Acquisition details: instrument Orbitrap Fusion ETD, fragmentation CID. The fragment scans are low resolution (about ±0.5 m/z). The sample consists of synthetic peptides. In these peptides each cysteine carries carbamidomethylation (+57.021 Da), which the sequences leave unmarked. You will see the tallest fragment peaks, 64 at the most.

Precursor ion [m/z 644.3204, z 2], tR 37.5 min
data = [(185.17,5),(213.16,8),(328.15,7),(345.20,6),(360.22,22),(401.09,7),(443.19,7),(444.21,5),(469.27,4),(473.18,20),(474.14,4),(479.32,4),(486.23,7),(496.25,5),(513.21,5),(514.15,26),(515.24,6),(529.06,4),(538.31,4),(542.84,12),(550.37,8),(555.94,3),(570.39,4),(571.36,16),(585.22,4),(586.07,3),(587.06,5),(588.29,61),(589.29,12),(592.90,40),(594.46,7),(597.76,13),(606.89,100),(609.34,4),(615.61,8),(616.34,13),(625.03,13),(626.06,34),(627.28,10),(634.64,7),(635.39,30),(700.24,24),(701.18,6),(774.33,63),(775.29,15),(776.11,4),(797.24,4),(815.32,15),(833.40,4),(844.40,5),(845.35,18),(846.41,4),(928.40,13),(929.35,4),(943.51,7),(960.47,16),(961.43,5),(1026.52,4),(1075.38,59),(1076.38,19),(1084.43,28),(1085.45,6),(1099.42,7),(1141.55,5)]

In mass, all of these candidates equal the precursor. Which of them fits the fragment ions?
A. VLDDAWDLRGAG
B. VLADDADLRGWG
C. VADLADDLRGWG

It's A: VLDDAWDLRGAG. Matches among the b and y ions: 21 for A, 11 for B and 7 for C.

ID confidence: 99%
Fragment annotation:
185.17 a2
213.16 b2
328.15 b3
360.22 y4
443.19 b4
473.18 y5
474.14 y5 iso1
486.23 a5
496.25 b5-18
514.15 b5
515.24 b5 iso1
538.31 y10^2
542.84 b9^2
571.36 b10^2 or y6-17
588.29 y6
589.29 y6 iso1
606.89 b11^2
635.39 p-18^2
700.24 b6
701.18 b6 iso1
774.33 y7
775.29 y7 iso1
797.24 b7-18
815.32 b7
845.35 y8
846.41 y8 iso1
928.40 b8
929.35 b8 iso1
960.47 y9
961.43 y9 iso1
1075.38 y10
1076.38 y10 iso1
1084.43 b9
1085.45 b9 iso1
1141.55 b10